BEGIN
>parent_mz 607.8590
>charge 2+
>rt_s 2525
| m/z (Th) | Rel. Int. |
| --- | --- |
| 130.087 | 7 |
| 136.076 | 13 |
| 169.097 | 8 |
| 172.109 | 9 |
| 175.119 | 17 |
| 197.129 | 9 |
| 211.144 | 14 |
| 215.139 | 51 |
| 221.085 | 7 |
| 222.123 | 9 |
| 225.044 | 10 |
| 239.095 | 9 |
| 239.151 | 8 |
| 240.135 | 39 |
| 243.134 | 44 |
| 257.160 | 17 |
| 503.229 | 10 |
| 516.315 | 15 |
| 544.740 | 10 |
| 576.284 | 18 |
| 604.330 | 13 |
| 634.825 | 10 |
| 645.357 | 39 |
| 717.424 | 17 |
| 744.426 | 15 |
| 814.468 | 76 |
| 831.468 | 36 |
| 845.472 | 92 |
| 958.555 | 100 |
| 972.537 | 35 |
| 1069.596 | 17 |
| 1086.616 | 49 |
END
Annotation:
- 175.119: y1
- 197.129: int IT-H2O
- 215.139: int IT
- 239.151: b2-H2O
- 240.135: b2-NH3
- 243.134: int EL
- 257.160: b2
- 516.315: y4
- 645.357: y5
- 744.426: y6
- 845.472: y7
- 958.555: y8
- 1069.596: y9-NH3
- 1086.616: y9
Ranked matches: {"KQITVEELVR": 0.99}
Modifications: none | Error: +0.3 ppm | Intensity explained: 62% | Bond coverage: 7 of 9 | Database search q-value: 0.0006 | Organism: Mus musculus

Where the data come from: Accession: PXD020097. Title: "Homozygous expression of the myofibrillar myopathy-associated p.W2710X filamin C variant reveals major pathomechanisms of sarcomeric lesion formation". Taxon: Mus musculus. The study examines homozygous knock-in mice carrying the myofibrillar myopathy-associated filamin C p.W2711X truncation to uncover mechanisms of sarcomeric lesion formation. Type I and type II fibers were laser-microdissected from soleus muscle of homozygous and wild-type mice and compared by label-free spectral-counting proteomics. Sample conditions: material: soleus muscle fiber sarcoplasm, laser-microdissected; extract: tryptic digest. Proteolysis: trypsin. Spectra from Q Exactive.